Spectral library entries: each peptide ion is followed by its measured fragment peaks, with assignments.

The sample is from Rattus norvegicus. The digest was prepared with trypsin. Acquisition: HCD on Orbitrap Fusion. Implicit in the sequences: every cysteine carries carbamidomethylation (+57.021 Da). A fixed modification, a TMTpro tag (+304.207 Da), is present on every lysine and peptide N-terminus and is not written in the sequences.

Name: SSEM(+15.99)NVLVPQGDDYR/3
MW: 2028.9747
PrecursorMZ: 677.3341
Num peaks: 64
120.08 16
136.08 7 imm. Y
158.09 5 y1-NH3
175.12 28 y1
185.17 5
198.09 4
213.12 5
226.12 11
226.65 16
226.66 14
230.17 50
233.18 28
262.09 6
276.22 4
305.21 88 cleaved tag
316.13 4
322.19 6
323.23 15
338.18 88 y2
360.17 23
378.18 4
388.29 37
390.30 41
392.25 17 b1
403.20 21
406.26 7
418.30 100
420.24 11
425.69 5 y7 2+
430.23 5
444.23 7
451.32 88
453.21 12 y3
461.27 5 b2-H2O
479.28 19 b2
484.74 5
513.20 6 int. PQGDD
520.35 5
531.38 25
547.34 22
548.35 50
552.37 15
564.30 5
564.33 6
564.41 6
576.33 7
606.33 18
608.32 44 b3
619.34 7
625.26 5 y5
649.36 5
649.40 33
659.41 4
660.43 16
693.45 4
753.32 4 y6
755.36 23 b4
805.40 11 b5-CH4SO
833.34 5 y7-NH3
850.37 51 y7
869.40 35 b5
940.47 5
949.44 7 y8
1062.52 14 y9
Estimated probability: 99%

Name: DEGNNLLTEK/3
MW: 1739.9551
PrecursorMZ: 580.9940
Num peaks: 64
138.07 1
169.06 2
172.07 1 int. GN
174.15 3
176.16 2
178.17 2
179.17 2
191.17 2
203.10 5
212.07 2
225.52 6
225.53 1
225.54 9
225.55 8
230.17 38
233.18 18
247.48 1
257.65 2
266.19 1
269.09 8
271.65 6
280.65 2
281.68 2 y2-H2O 2+
299.95 1
305.21 26 cleaved tag
333.19 2
334.19 2
356.79 1
360.19 2
380.12 2
388.29 7
409.19 6
417.70 8
420.24 20 b1
434.26 5
450.32 1
451.32 35 y1
521.29 3 a2
530.82 2
549.28 16 b2
557.52 1
562.35 2 y2-H2O
563.36 100
588.30 2 b3-H2O
606.31 12 b3
681.41 30 y3
691.40 1
692.35 5 a4
720.35 32 b4
787.27 2
789.37 2
794.50 10 y4
806.40 13 a5
817.36 2 b5-NH3
834.39 54 b5
947.48 2 b6
948.48 2 b6 13C
973.19 1
1095.15 1
1097.89 2
1345.43 2
1354.31 1
1532.15 2
1751.71 1
Estimated probability: 99%